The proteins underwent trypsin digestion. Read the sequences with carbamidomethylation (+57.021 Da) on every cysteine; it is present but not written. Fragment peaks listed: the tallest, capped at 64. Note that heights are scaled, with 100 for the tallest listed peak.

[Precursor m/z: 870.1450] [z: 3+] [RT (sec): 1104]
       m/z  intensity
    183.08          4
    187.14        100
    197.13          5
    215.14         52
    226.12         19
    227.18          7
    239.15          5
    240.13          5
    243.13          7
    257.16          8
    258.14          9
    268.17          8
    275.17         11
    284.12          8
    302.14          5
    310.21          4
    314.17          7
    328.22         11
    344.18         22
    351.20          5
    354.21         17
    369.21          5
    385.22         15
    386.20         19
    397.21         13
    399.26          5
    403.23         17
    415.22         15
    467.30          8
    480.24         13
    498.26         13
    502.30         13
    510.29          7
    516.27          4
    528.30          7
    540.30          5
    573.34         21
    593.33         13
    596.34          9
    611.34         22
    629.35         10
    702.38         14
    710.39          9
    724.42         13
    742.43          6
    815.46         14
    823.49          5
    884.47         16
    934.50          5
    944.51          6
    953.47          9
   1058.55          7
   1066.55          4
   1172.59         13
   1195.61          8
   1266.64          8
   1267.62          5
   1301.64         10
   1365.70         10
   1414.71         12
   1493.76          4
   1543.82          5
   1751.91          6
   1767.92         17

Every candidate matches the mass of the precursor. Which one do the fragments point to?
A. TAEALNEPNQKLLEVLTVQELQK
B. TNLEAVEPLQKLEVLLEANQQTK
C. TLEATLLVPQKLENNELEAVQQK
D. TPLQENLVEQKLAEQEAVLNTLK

Choose C, TLEATLLVPQKLENNELEAVQQK. Compare the matched b and y ions: 2 for A, 0 for B, 19 for C and 0 for D.

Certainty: 0.99
Annotation:
* 187.14 = a2
* 215.14 = b2
* 344.18 = b3
* 611.34 = b6-H2O
* 573.34 = y5
* 226.12 = int(PQ)
* 386.20 = y3-NH3
* 1767.92 = y15
* 354.21 = int(PQK)
* 403.23 = y3
* 884.47 = y15²⁺
* 415.22 = b4
* 385.22 = y3-H2O
* 815.46 = y7
* 702.38 = y6
* 724.42 = b7-H2O
* 498.26 = b5-H2O
* 1172.59 = y10
* 397.21 = b4-H2O
* 502.30 = y4
* 1414.71 = y12
* 328.22 = int(TLL)
* 275.17 = y2
* 1301.64 = y11
* 629.35 = b6
* 258.14 = y2-NH3
* 596.34 = int(PQKLE)
* 284.12 = int(EAT-H2O)
* 467.30 = int(PQKL)
* 257.16 = y2-H2O
* 314.17 = int(LEA)
* 243.13 = int(LE)
* 227.18 = int(LL)
* 1058.55 = y9
* 742.43 = b7
* 944.51 = y8
* 399.26 = int(ATLL)
* 823.49 = b8-H2O
* 197.13 = b2-H2O
* 302.14 = int(EAT)
* 516.27 = b5
* 310.21 = int(LVP)